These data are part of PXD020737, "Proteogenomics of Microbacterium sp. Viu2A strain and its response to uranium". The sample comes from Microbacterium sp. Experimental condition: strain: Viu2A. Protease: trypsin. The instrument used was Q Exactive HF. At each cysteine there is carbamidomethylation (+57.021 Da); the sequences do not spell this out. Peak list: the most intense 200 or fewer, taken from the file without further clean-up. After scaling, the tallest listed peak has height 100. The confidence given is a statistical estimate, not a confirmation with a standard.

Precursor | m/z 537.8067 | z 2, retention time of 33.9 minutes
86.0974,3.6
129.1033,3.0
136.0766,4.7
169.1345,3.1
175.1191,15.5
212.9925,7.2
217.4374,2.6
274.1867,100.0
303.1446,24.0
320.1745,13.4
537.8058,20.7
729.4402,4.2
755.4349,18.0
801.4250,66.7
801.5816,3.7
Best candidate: YRPVAVDVR
How sure: moderate, 70%
Neutral mass: 1073.599 Da
Fragment ions: {"136.08": "Imm-Y", "175.12": "y1", "274.19": "y2", "303.14": "b2-NH3", "320.17": "b2", "537.81": "p++", "755.43": "y7", "801.43": "b7"}